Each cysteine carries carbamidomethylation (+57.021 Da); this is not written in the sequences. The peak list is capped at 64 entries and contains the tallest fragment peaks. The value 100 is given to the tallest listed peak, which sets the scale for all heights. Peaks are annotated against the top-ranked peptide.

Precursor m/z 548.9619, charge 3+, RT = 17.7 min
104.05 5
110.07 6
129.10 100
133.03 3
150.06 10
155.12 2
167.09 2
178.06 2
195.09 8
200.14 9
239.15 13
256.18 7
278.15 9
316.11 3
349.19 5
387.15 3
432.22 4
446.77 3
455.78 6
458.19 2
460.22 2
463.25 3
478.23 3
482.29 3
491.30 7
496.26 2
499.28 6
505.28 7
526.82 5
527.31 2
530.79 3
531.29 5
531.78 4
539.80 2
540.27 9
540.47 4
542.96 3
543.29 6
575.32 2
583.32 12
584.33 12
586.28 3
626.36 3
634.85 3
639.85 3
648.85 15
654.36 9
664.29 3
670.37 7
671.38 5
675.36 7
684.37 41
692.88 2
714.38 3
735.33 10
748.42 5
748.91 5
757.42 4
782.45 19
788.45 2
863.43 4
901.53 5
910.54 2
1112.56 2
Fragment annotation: 684.37 -> b13^2+ | 782.45 -> b7 | 648.85 -> b12^2+ | 239.15 -> b2-NH3 | 584.33 -> b11^2+ | 583.32 -> b5 | 735.33 -> y7 | 150.06 -> y1 | 200.14 -> internal-AK | 654.36 -> b6 | 278.15 -> y2 | 256.18 -> b2 | 675.36 -> b13-H2O^2+ | 491.30 -> b9^2+ | 455.78 -> b8^2+ | 543.29 -> parent-NH3^3+ | 526.82 -> b10^2+ | 349.19 -> y3 | 748.91 -> b14^2+ isotope | 104.05 -> imm(M) | 748.42 -> b14^2+ | 863.43 -> y8 | 432.22 -> y8^2+ | 531.78 -> y10^2+ | 542.96 -> parent-H2O^3+ | 626.36 -> a6 | 482.29 -> b9-H2O^2+ | 316.11 -> internal-ADE | 446.77 -> b8-H2O^2+ | 639.85 -> b12-H2O^2+ | 478.23 -> y4 | 664.29 -> y6 | 387.15 -> internal-AADE | 575.32 -> b11-H2O^2+ | 460.22 -> y4-H2O | 496.26 -> y9^2+
Plausible peptides:
1) VRPTEAKKAADEAKM (99%)
Molecular formula: C69H121N21O23S | Theoretical neutral mass: 1643.8665 Da | Precursor error: -1.6 ppm | Matched intensity: 56% | Bonds covered: 11 of 14 | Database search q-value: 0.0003 | Observed mass: 1643.864 Da

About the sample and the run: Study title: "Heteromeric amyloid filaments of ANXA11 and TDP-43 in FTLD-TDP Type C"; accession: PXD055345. This sample is of Homo sapiens origin. Sample details: material: prefrontal cortex, sarkosyl-insoluble filament extract; clinical group: FTLD-TDP type C; extract: sarkosyl-insoluble, chymotrypsin digest; fraction: 2. Protease for the digest: chymotrypsin. Run on Q Exactive Plus, fragmented with HCD.